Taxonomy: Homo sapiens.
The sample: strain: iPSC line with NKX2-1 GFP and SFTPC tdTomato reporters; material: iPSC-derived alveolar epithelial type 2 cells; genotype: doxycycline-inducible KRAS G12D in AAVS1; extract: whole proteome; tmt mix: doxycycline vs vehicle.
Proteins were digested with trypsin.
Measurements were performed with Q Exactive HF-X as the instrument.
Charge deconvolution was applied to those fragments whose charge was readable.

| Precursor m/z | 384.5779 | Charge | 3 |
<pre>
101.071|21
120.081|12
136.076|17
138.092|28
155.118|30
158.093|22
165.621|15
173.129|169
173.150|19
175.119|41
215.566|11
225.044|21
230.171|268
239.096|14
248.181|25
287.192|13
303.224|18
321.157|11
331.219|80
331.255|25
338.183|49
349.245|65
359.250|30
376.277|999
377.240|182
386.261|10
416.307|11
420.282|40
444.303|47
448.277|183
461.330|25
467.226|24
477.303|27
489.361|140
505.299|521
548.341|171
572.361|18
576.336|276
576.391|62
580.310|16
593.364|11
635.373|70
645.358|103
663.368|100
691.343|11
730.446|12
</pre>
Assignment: (+229.16)-FAGASIK(+229.16)
Confidence: firm, 98%
Modified residues: a TMT 6/10/11-plex tag on the N-terminus and a TMT 6/10/11-plex tag on K7 | Chemical formula: C48[13C]8H92N10[15N]2O13 | Monoisotopic mass: 1150.7116 Da | Mass error: +0.2 ppm | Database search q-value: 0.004 | Observed mass: 1150.712 Da | Stretches of unproven order: none
Interpreted peaks: {"y1": 376.277, "y2": 489.361, "y3": 576.391, "b1": 377.240, "b2": 448.277, "b3": 505.299, "b4": 576.336, "b5": 663.368, "y1-NH3": 359.250, "b5-H2O": 645.358, "a1": 349.245, "a2": 420.282, "a3": 477.303, "a4": 548.341, "a5": 635.373, "imm(F)": 120.081, "cleaved tag": 230.171}